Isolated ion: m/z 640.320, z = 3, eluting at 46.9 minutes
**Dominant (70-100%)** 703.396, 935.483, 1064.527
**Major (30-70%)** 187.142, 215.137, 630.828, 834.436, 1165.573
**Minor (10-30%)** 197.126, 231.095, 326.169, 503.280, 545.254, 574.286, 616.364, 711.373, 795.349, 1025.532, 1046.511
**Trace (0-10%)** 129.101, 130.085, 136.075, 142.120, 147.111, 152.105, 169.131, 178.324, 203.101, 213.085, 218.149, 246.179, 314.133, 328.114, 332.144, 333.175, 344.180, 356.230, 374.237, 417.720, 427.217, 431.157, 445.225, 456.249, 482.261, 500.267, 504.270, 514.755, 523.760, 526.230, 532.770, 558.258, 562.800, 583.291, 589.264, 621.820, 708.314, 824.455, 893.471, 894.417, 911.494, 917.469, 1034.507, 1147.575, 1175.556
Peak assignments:
y1-H2O: 129.10
y1-NH3: 130.09
imm(Y): 136.08
y1: 147.11
y2: 218.15
y3: 333.18
b9²⁺: 456.25
b10-H2O²⁺: 504.27
y5: 545.25
b11²⁺: 562.80
y6: 708.31
b7: 711.37
y7: 795.35
b8: 824.46
y8: 894.42
b9: 911.49
b10: 1025.53
Match: AARPISDLSNVSYPDN(+0.98)AK (firm)
Modifications: deamidation on N16 | Molecular formula: C82H131N23O30 | Calculated mass: 1917.9432 Da | Intensity explained: 16% | Cleavages seen: 10 of 17 | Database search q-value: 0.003 | Neutral mass: 1917.938 Da | Residues the ladder does not order: A1-D7, P14-D15

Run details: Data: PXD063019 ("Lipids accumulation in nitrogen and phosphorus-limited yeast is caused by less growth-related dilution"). Species listed for the study: Yarrowia lipolytica and Rhodotorula toruloides. Proteolytic enzyme: trypsin. Precursor fragmentation: HCD.